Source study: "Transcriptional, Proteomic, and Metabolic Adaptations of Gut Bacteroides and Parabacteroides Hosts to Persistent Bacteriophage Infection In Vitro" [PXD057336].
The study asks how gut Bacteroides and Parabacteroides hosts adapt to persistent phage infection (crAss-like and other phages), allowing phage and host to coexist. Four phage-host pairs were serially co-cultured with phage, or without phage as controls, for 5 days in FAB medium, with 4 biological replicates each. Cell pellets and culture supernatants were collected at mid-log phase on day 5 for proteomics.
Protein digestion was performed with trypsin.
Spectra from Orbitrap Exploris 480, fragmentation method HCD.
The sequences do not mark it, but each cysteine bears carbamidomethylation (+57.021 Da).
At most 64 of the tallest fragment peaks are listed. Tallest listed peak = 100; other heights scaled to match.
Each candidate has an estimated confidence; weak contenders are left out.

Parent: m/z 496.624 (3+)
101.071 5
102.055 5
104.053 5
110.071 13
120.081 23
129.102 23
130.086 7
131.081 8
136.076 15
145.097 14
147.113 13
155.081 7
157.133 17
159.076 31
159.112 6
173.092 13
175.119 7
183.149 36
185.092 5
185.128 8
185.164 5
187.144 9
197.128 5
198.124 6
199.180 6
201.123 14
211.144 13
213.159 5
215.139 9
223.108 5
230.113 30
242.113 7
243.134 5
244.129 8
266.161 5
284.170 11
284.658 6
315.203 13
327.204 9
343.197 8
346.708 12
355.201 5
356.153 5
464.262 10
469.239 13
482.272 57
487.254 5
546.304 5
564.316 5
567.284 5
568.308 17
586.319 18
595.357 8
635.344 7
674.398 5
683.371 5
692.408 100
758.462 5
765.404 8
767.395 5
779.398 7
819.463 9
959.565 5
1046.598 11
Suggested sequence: TGAIVSGPIPLPTHK
Confidence in the match: very strong
Runners-up: n/a
Modifications: none
Calculated mass: 1486.8508 Da
Share of listed intensity explained: 67%
Bond coverage: 12 of 14
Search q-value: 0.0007
Fragment ions:
110.07	imm. H
129.10	y1-H2O
130.09	y1-NH3
131.08	a2
147.11	y1
155.08	int. GP
157.13	int. AI-CO
159.08	b2
183.15	int. PI-CO
185.13	int. AI
185.16	int. IV-CO
211.14	int. PI
213.16	int. IV
230.11	b3
242.11	int. SGP
244.13	int. VSG
266.16	y2-H2O
284.17	y2
315.20	a4
343.20	b4
346.71	y6++
464.26	y4-H2O
482.27	y4
546.30	int. PLPTH
568.31	b7-H2O
586.32	b7
595.36	y5
674.40	y6-H2O
683.37	b8
692.41	y6
959.57	y9
1046.60	y10